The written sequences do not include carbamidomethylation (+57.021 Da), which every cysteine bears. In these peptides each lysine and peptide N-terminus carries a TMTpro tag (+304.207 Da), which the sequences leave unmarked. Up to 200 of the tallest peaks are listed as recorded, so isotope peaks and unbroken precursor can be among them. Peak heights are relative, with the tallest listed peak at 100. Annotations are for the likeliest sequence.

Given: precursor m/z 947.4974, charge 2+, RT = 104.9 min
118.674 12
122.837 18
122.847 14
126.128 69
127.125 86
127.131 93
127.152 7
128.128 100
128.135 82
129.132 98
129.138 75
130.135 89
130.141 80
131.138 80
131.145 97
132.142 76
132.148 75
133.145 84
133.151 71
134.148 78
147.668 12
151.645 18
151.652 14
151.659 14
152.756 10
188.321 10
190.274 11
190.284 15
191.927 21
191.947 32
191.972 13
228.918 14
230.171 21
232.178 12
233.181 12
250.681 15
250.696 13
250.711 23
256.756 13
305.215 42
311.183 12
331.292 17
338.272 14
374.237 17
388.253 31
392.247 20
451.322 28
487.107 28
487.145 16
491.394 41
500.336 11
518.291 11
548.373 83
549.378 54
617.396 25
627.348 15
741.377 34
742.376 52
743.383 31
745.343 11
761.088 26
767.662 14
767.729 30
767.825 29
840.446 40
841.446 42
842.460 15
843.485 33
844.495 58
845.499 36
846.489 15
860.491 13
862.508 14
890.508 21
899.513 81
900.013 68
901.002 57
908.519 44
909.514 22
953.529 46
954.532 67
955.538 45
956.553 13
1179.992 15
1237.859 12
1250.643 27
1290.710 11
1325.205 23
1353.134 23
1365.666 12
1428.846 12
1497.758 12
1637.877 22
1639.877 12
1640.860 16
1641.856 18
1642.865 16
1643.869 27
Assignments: 451.32 y1, 548.37 y2, 392.25 b1, 741.38 b4, 840.45 b5, 953.53 b6, 617.40 y3-98, 843.49 y5-98, 1250.64 y8-18, 305.22 intact tag, 126.13 tag reporter, 127.13 tag reporter, 127.13 tag reporter, 128.13 tag reporter, 128.14 tag reporter, 129.13 tag reporter, 129.14 tag reporter, 130.14 tag reporter, 130.14 tag reporter, 131.14 tag reporter, 131.15 tag reporter, 132.14 tag reporter, 132.15 tag reporter, 133.15 tag reporter, 133.15 tag reporter, 134.15 tag reporter, 549.38 y2 iso1, 841.45 b5 iso1
Peptide candidates:
1. SFSDVLPES(ph)PK	99%
Molecular formula: C70[13C]14H135N14[15N]4O28P | Theoretical neutral mass: 1892.9782 Da | Intensity explained: 54% | Protein: GTPase-activating Rap/Ran-GAP domain-like protein 3 (Garnl3, Q3V0G7) | Organism: Mus musculus | Order taken from the database: F2-D4, P7-S9

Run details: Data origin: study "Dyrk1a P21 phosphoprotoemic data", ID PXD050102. The sample originates from Mus musculus. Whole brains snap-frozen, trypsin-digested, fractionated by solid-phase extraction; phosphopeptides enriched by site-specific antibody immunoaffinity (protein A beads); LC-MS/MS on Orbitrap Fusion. For digestion, trypsin was used. Fragment spectra were generated by HCD and measured on Orbitrap Fusion.